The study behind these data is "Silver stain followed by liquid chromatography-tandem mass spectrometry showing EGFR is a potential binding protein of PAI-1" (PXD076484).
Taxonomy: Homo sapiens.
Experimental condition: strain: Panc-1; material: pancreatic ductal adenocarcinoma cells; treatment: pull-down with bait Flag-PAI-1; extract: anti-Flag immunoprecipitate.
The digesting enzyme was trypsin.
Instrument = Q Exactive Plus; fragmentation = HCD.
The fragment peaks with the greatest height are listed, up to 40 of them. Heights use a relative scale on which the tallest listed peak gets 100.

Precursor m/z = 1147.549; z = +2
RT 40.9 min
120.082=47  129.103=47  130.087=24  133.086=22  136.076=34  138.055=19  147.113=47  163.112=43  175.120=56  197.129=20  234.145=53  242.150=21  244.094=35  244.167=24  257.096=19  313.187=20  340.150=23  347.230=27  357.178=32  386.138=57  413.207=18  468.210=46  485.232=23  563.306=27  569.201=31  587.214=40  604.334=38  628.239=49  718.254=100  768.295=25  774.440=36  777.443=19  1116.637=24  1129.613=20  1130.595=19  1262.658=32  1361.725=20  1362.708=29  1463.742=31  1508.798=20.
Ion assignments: imm(F) 120.082; y1-18 129.103; y1-17 130.087; y1 147.113; a2 197.129; b3 340.150; y3 347.230; internal LDQ 357.178; b4 468.210; y5 563.306; b5 628.239; b7-18 768.295; y7 777.443; y10-18 1130.595; y11 1262.658; y12 1361.725; y13 1508.798
Possible peptides:
  [-17.0265]-QLDQC[+57.0215]SAFVNEIETIESSLK (prob. 99%)
Calculated monoisotopic mass: 2293.0784 Da
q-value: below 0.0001
Protein match: Utrophin (UTRN, P46939)